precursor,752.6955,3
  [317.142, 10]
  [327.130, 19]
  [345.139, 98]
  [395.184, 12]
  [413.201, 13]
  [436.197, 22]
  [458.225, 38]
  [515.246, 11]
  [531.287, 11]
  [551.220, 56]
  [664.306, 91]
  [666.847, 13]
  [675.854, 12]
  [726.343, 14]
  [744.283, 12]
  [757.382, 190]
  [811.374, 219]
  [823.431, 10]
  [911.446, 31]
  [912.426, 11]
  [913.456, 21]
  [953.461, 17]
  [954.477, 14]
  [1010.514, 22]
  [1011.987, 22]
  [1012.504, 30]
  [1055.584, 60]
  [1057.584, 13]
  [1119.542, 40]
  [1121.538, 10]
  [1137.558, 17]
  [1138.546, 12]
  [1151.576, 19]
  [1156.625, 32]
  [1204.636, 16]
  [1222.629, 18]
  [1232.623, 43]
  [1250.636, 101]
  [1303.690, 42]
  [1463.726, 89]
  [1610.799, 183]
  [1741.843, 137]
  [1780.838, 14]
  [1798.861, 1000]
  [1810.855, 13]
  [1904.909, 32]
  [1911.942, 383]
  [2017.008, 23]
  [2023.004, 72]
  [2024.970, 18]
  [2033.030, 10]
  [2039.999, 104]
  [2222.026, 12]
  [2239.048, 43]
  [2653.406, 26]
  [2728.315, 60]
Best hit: TDQIGMFC(cam)FTGLKPEQVER
Probability correct: 99%
Molecular formula: C98H154N26O31S2
Calculated mass: 2255.0715 Da
Explained intensity: 67%
Backbone bonds with an ion: 11 of 18
Protein: Aspartate aminotransferase, mitochondrial (Got2, P05202)
Neutral mass: 2255.065 Da
Order taken from the database: T1-D2, G11-K13, P14-E15, Q16-R19
Labelled peaks:
  [317.142, 10] (a3)
  [327.130, 19] (b3-H2O)
  [345.139, 98] (b3)
  [395.184, 12] (none)
  [413.201, 13] (none)
  [436.197, 22] (none)
  [458.225, 38] (b4)
  [515.246, 11] (b5)
  [531.287, 11] (y4)
  [551.220, 56] (none)
  [664.306, 91] (none)
  [666.847, 13] (none)
  [675.854, 12] (none)
  [726.343, 14] (none)
  [744.283, 12] (none)
  [757.382, 190] (y6)
  [811.374, 219] (none)
  [823.431, 10] (none)
  [911.446, 31] (none)
  [912.426, 11] (none)
  [913.456, 21] (none)
  [953.461, 17] (none)
  [954.477, 14] (none)
  [1010.514, 22] (none)
  [1011.987, 22] (y17-NH3(2+))
  [1012.504, 30] (none)
  [1055.584, 60] (y9)
  [1057.584, 13] (none)
  [1119.542, 40] (none)
  [1121.538, 10] (none)
  [1137.558, 17] (none)
  [1138.546, 12] (none)
  [1151.576, 19] (none)
  [1156.625, 32] (y10)
  [1204.636, 16] (none)
  [1222.629, 18] (none)
  [1232.623, 43] (none)
  [1250.636, 101] (none)
  [1303.690, 42] (y11)
  [1463.726, 89] (y12)
  [1610.799, 183] (y13)
  [1741.843, 137] (y14)
  [1780.838, 14] (y15-H2O)
  [1798.861, 1000] (y15)
  [1810.855, 13] (none)
  [1904.909, 32] (none)
  [1911.942, 383] (y16)
  [2017.008, 23] (none)
  [2023.004, 72] (none)
  [2024.970, 18] (none)
  [2033.030, 10] (none)
  [2039.999, 104] (y17)
  [2222.026, 12] (none)
  [2239.048, 43] (none)
  [2653.406, 26] (none)
  [2728.315, 60] (none)

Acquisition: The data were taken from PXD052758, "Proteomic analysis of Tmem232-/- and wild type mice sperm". Organism of origin: Mus musculus. Experimental condition: material: sperm from caudal epididymis; time: 8 weeks old; multiplexed genotypes: Tmem232 knockout and wild type. Protease for the digest: trypsin. Source instrument: timsTOF Pro. Peaks come from MaxQuant's processed lists, in which most multiply charged fragments are given as 1+.